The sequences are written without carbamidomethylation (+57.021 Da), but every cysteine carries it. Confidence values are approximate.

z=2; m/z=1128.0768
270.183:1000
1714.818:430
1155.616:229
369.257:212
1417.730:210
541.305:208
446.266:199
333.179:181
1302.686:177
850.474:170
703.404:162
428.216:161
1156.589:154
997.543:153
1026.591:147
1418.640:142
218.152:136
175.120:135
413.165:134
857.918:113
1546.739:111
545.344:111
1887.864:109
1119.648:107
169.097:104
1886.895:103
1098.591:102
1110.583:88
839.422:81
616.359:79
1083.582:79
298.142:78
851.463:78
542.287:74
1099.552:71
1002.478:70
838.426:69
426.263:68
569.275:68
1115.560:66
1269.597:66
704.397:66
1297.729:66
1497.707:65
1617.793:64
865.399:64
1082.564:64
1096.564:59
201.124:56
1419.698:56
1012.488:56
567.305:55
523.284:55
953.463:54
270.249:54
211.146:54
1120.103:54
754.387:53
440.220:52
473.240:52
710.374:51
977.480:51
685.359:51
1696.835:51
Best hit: IK[+27.9949]VGDPAEDFGTFFSAVIDAK - 55%; [+27.9949]-IKVGDPAEDFGTFFSAVIDAK - 35%
The site of the modification is ambiguous.
Protein: Delta-1-pyrroline-5-carboxylate dehydrogenase, mitochondrial (ALDH4A1, P30038); Location: 375-395
Assigned peaks under the best match: 218.152 = y2; 333.179 = y3; 446.266 = y4; 703.404 = y7; 850.474 = y8; 997.543 = y9; 1098.591 = y10; 1155.616 = y11; 1302.686 = y12; 1417.730 = y13; 1546.739 = y14; 1617.793 = y15; 857.918 = y16²⁺; 1886.895 = y18; 270.183 = b2; 369.257 = b3; 541.305 = b5; 838.426 = b8; 953.463 = b9; 201.124 = y2-NH3; 1696.835 = y16-H2O; 523.284 = b5-H2O; 169.097 = internal PA; 298.142 = internal PAE; 428.216 = internal K[+27.9949]VGD

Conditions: Sampled organism(s): Homo sapiens. Pediatric focal segmental glomerulosclerosis patients were compared by steroid response to find proteins and pathways linked to steroid resistance. Formalin-fixed paraffin-embedded renal biopsies from steroid-sensitive and steroid-resistant patients were profiled by label-free LC-MS/MS proteomics. Recorded for this sample: material: kidney biopsy, formalin-fixed paraffin-embedded; clinical group: focal segmental glomerulosclerosis (children). Proteins were digested with trypsin. The peptide ions were fragmented by HCD; the mass spectrometer was Q Exactive HF.